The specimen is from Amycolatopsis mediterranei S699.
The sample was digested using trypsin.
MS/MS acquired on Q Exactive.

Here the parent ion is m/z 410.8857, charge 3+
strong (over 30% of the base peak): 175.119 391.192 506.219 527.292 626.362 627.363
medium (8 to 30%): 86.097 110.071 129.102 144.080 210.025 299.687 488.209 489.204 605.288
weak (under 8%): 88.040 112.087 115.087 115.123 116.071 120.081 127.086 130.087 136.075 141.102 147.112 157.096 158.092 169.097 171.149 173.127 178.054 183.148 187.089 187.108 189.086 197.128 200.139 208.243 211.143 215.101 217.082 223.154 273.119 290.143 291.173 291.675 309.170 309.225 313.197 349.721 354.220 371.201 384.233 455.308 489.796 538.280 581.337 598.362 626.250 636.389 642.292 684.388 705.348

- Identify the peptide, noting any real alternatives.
  GVRVDVVDTDR
Reliability: 0.99

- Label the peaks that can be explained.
  175.119 = y1; 290.143 = y2; 391.192 = y3; 506.219 = y4; 605.288 = y5; 157.096 = b2; 313.197 = b3; 527.292 = b5; 626.362 = b6; 158.092 = y1-NH3; 273.119 = y2-NH3; 488.209 = y4-H2O; 129.102 = a2; 598.362 = a6; 187.108 = int VD-CO; 189.086 = int DT-CO; 215.101 = int VD; 217.082 = int DT; 371.201 = int RVD; 88.040 = imm. D; 112.087 = imm. R-NH3

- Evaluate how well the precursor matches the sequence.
  By calculation the m/z is 410.8861, which means an error of -0.9 ppm.